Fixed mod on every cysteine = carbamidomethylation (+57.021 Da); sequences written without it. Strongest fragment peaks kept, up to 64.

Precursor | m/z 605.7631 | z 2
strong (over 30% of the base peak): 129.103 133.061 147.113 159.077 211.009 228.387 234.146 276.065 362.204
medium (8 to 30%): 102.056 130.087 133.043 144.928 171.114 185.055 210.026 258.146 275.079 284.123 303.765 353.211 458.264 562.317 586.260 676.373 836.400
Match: DCVCNSLGASK, probability 0.99
Modifications: only the fixed ones; Theoretical neutral mass: 1209.5118 Da; Precursor error: -0.1 ppm; Bond coverage: 7 of 10; Protein: Hemolectin (Hml, Q9U5D0); Species: Drosophila melanogaster; Measured neutral mass: 1209.512 Da
Fragment assignments: y1-H2O at 129.103, y1-NH3 at 130.087, immonium C(cam) at 133.043, y1 at 147.113, y2 at 234.146, internal-SLG at 258.146, b2 at 276.065, y4 at 362.204, y5-NH3 at 458.264, y6 at 562.317, y7 at 676.373, y8 at 836.400

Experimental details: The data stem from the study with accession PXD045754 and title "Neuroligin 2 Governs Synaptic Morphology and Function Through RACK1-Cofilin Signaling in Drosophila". The biological source of the sample is Drosophila melanogaster. Experimental condition: extract: affinity pull-down. Enzyme used for proteolysis: trypsin. The peptide ions were fragmented by HCD; the mass spectrometer was Q Exactive.